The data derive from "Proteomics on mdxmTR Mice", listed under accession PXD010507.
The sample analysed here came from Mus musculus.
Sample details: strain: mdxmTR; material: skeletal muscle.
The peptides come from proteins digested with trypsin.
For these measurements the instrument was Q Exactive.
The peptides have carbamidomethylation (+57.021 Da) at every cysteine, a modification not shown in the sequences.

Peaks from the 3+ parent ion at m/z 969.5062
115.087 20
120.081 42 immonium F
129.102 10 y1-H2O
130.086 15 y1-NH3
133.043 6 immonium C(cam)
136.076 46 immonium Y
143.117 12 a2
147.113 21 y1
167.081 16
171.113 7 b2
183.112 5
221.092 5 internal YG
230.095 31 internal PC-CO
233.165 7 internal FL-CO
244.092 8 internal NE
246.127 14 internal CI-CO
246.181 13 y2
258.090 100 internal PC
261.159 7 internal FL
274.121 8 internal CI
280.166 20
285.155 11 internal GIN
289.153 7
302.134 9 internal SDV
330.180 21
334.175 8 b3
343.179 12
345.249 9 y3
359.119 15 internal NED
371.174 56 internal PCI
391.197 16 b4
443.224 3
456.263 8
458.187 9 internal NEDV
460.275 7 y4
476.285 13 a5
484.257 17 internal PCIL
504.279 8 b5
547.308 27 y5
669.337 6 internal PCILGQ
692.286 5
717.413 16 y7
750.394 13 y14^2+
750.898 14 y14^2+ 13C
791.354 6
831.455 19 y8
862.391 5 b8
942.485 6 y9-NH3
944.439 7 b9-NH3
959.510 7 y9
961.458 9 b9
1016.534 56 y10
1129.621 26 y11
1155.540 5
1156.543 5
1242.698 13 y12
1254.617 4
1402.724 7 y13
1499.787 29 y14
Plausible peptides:
* GLYGINEDVFLSVPCILGQNGISDVVK (confidence 0.99)
Elemental formula: C130H208N32O41S | Calculated mass: 2905.4895 Da | Precursor error: +2.5 ppm | Matched intensity: 85% | Protein match: L-lactate dehydrogenase A chain (Ldha, P06151) | Location: 279-305 | Protein's organism: Mus musculus | Residues whose order the peaks leave open: G1-L2, N6-D8, F10-V13, G21-I22